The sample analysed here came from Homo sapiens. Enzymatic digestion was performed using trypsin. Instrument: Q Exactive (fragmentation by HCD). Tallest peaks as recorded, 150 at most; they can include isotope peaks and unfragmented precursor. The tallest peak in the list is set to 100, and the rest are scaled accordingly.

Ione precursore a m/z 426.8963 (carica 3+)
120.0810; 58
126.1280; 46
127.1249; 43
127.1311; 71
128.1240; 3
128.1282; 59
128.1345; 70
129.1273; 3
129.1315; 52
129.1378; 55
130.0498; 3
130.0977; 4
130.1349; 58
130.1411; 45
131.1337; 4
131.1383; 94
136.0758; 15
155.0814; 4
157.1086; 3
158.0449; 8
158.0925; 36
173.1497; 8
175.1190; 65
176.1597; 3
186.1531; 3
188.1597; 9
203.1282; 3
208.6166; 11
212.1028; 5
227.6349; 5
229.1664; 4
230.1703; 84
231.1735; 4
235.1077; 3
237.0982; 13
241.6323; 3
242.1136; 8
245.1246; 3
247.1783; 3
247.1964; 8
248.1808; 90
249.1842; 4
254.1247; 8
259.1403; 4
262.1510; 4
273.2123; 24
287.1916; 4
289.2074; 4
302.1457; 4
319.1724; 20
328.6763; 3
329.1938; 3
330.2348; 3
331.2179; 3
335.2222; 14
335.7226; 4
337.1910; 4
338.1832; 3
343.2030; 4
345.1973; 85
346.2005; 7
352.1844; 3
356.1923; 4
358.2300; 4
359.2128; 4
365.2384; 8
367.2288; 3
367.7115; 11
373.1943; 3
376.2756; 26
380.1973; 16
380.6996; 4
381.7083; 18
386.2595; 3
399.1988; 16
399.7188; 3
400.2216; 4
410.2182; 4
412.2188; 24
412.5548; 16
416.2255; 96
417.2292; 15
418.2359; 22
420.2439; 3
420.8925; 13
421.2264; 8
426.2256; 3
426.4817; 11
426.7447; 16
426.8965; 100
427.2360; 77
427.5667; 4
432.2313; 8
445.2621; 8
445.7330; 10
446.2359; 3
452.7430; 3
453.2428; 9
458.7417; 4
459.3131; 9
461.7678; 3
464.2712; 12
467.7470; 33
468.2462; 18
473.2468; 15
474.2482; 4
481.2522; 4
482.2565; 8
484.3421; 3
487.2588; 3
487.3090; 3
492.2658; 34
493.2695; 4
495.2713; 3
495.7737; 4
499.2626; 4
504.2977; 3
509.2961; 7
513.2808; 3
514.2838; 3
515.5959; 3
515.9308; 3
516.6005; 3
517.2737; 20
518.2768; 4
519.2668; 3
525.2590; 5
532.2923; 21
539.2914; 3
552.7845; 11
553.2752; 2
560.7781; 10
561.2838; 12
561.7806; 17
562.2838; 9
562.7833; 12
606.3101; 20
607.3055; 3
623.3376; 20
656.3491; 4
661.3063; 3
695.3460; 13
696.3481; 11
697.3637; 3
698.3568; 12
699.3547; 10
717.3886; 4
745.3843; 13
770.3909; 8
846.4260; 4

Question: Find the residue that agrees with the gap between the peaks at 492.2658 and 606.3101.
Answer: The gap comes to 114.0443. The residue that fits is asparagine (N), residue mass 114.0429.

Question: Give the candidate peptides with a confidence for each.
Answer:
1. [TMT6plex]-DFNRTPGSR - near certain

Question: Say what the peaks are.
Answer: p^3 = 426.8965, y_4 = 416.2255, reporter = 131.1383, b_1 = 345.1973, cleaved tag = 230.1703, reporter = 127.1311, reporter = 128.1345, y_1 = 175.1190, reporter = 128.1282, imm. F = 120.0810, reporter = 130.1349, reporter = 129.1378, reporter = 129.1315, reporter = 126.1280, reporter = 130.1411, reporter = 127.1249, y_1-NH3 = 158.0925, b_2 = 492.2658, y_8^2 = 467.7470, y_3 = 319.1724, y_5 = 517.2737, b_3 = 606.3101, b_4^2 = 381.7083, y_8^2 M+1 = 468.2462, y_4-NH3 = 399.1988, y_4 M+1 = 417.2292, p-H2O^3 = 420.8925, b_4-NH3 = 745.3843, a_2 = 464.2712, y_4^2 = 208.6166, b_8^2 = 552.7845, y_7-NH3 = 770.3909, internal PGS = 242.1136, p-H2O^3 M+1 = 421.2264, b_5^2 = 432.2313, b_1 M+1 = 346.2005, y_2 = 262.1510, y_3-NH3 = 302.1457, y_5^2 = 259.1403, y_8-H2O^2 = 458.7417, y_6^2 = 337.1910, b_2 M+1 = 493.2695, internal PG = 155.0814, y_6-NH3 = 656.3491, y_5-H2O = 499.2626, cleaved tag M+1 = 231.1735, b_5-NH3 = 846.4260, y_5 M+1 = 518.2768, reporter = 131.1337, y_6-NH3^2 = 328.6763, y_2-NH3 = 245.1246, b_4-NH3^2 = 373.1943, reporter = 129.1273, reporter = 128.1240, internal FNRT = 519.2668, y_1-H2O = 157.1086

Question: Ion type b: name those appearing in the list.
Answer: b1, b2, b3, b4, b5 and b8.

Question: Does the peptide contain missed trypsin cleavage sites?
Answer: The missed-cleavage count is 1, with no cut after R4.

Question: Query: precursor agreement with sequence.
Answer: By calculation the m/z is 426.8966, which means an error of -0.7 ppm.